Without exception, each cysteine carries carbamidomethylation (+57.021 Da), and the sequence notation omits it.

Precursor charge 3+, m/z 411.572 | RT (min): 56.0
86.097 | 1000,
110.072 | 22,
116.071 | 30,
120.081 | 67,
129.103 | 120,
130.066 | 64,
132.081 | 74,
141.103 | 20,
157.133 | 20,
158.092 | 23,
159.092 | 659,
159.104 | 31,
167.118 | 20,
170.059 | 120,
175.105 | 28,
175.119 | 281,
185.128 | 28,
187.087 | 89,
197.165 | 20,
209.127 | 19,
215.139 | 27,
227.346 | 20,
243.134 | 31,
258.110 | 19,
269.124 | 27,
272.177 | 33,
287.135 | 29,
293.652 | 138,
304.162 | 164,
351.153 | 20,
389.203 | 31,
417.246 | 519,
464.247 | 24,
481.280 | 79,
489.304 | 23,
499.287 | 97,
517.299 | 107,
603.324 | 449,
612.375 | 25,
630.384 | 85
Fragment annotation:
86.10  imm L/I
158.09  y1-NH3
159.09  imm W
175.12  y1
209.13  y3²⁺
215.14  int. TL
243.13  int. LE
287.14  y2-NH3
293.65  y4-NH3²⁺
304.16  y2
389.20  int. LSST
417.25  y3
489.30  a5
499.29  b5-H2O
517.30  b5
603.32  y4
612.38  b6-H2O
630.38  b6
Peptide candidates:
* KLSSTLWLER, 99%
Modified residues: none
Theoretical neutral mass: 1231.6925 Da
Cleavages seen: 5 of 9
Protein's organism: Paracoccus denitrificans
Residues the ladder does not order: K1-T5

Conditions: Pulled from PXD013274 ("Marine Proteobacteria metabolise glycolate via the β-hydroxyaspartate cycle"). The sample material stems from Paracoccus denitrificans PD1222. The sample: strain: PD1222; material: cells; time: mid-exponential phase; extract: SDS lysate, tryptic peptides (SP3). Enzymatic digestion was performed using trypsin. Which instrument? Q Exactive.